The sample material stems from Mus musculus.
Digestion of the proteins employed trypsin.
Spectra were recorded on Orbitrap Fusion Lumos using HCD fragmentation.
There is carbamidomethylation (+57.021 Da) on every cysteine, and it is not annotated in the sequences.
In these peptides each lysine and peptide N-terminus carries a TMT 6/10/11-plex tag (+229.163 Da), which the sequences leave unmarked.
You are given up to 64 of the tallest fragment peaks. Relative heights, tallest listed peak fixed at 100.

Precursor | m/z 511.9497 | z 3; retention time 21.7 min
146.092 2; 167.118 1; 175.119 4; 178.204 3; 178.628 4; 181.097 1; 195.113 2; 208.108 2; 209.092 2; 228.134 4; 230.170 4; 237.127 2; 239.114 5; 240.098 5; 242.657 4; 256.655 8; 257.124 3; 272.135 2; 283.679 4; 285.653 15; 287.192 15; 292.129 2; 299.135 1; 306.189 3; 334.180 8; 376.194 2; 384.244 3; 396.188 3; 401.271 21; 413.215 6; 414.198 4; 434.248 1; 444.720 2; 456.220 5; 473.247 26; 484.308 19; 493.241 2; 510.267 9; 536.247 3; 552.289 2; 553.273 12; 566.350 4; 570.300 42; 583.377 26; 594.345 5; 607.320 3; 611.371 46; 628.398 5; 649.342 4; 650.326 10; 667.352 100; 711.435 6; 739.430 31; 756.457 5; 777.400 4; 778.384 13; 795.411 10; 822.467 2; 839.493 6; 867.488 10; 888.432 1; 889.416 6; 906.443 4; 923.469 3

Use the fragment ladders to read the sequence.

The precursor has m/z 511.9497 and charge 3+, which gives a neutral mass of 1532.827 Da.

y series, read from the C-terminus, starting from water plus a proton (19.018):
y1 175.119: +156.101 = R
y3 376.194: +201.075 = a mass that would fit N + S
y4 473.247: +97.053 = P
y5 570.300: +97.053 = P
y6 667.352: +97.052 = P
y7 795.411: +128.059 = Q
y8 923.469: +128.058 = Q
What is left from the last y ion to MH+: 610.37 = residues left unassigned

b series (read from the N-terminus; start 1.007, a proton):
b1 287.192: +286.185 = G with the terminal +229.16
b2 384.244: +97.052 = P
b4 611.371: +227.127 = a mass that would fit A + R, or L/I + N, or Q + V
b5 739.430: +128.059 = Q
b6 867.488: +128.058 = Q

So far the sequence reads GP[gap 227.127]QQPPP[gap 201.075]R, with masses in place of the unread parts.

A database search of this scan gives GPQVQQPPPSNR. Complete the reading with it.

Gap 227.127 -> QV (227.127)
Gap 201.075 -> SN (201.075)
Peptide mass: 1532.826 Da (calculated).

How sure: 0.99
Fragment assignments:
- 167.118: internal-PP-CO
- 175.119: y1
- 195.113: internal-PP
- 228.134: internal-QV
- 230.170: tag ion
- 237.127: y4^2
- 257.124: internal-QQ
- 272.135: y2-NH3
- 285.653: y5^2
- 287.192: b1
- 299.135: internal-PSN
- 334.180: y6^2
- 376.194: y3
- 384.244: b2
- 396.188: internal-PPSN
- 456.220: y4-NH3
- 473.247: y4
- 484.308: a3
- 493.241: internal-PPPSN
- 552.289: y5-H2O
- 553.273: y5-NH3
- 570.300: y5
- 583.377: a4
- 594.345: b4-NH3
- 611.371: b4
- 649.342: y6-H2O
- 650.326: y6-NH3
- 667.352: y6
- 711.435: a5
- 739.430: b5
- 777.400: y7-H2O
- 778.384: y7-NH3
- 795.411: y7
- 839.493: a6
- 867.488: b6
- 906.443: y8-NH3
- 923.469: y8